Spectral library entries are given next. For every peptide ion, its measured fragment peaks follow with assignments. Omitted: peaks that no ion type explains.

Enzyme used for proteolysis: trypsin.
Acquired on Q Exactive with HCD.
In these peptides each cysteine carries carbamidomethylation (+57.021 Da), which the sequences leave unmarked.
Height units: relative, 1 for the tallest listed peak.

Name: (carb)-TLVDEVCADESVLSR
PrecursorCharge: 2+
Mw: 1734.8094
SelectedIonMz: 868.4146
ions:
  - [133.043, 0.047, "imm C(cam)"]
  - [145.061, 0.158, "b1"]
  - [159.113, 0.022, "internal-SV-28"]
  - [169.097, 0.063, "internal-SV-18"]
  - [175.119, 0.300, "y1"]
  - [185.165, 0.185, "internal-LV-28"]
  - [187.108, 0.031, "internal-SV"]
  - [213.160, 0.051, "internal-LV"]
  - [215.103, 0.123, "internal-VD"]
  - [240.134, 1.000, "b2-18"]
  - [245.077, 0.145, "internal-DE"]
  - [258.145, 0.358, "b2"]
  - [262.151, 0.125, "y2"]
  - [328.187, 0.062, "internal-LVD"]
  - [344.145, 0.073, "internal-VDE"]
  - [347.102, 0.038, "internal-CAD"]
  - [357.213, 0.193, "b3"]
  - [375.237, 0.146, "y3"]
  - [1036.467, 0.047, "y9"]
Confidence in the match: fairly confident

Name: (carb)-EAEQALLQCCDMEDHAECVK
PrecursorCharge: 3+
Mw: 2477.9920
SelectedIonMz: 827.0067
ions:
  - [172.108, 0.038, "internal-QA-28"]
  - [173.056, 1.000, "b1"]
  - [173.092, 0.168, "internal-AE-28"]
  - [183.077, 0.098, "internal-AE-18"]
  - [185.128, 0.120, "internal-AL"]
  - [199.180, 0.099, "internal-LL-28"]
  - [200.103, 0.139, "internal-QA"]
  - [201.087, 0.478, "internal-AE"]
  - [226.083, 0.038, "b2-18"]
  - [227.175, 0.062, "internal-LL"]
  - [230.114, 0.037, "internal-EQ-28"]
  - [240.098, 0.260, "internal-EQ-18"]
  - [242.150, 0.182, "internal-LQ"]
  - [244.093, 0.528, "b2"]
  - [246.181, 0.072, "y2"]
  - [258.109, 0.167, "internal-EQ"]
  - [311.135, 0.142, "internal-AEQ-18"]
  - [313.187, 0.115, "internal-QAL"]
  - [329.146, 0.292, "internal-AEQ"]
  - [355.125, 0.034, "b3-18"]
  - [355.235, 0.060, "internal-LLQ"]
  - [373.135, 0.307, "b3"]
  - [400.183, 0.088, "internal-AEQA"]
  - [402.180, 0.030, "internal-LQC"]
  - [406.212, 0.129, "y3"]
  - [426.272, 0.032, "internal-QALL"]
  - [436.096, 0.102, "internal-CCD"]
  - [501.194, 0.116, "b4"]
  - [517.246, 0.027, "y4-18"]
  - [535.254, 0.074, "y4"]
  - [554.220, 0.027, "b5-18"]
  - [555.203, 0.061, "b5-17"]
  - [572.231, 0.327, "b5"]
  - [606.291, 0.119, "y5"]
  - [743.352, 0.178, "y6"]
  - [777.278, 0.068, "y12^2+"]
  - [858.376, 0.061, "y7"]
  - [987.421, 0.039, "y8"]
  - [1118.465, 0.032, "y9"]
  - [1553.545, 0.068, "y12"]
Confidence in the match: fairly confident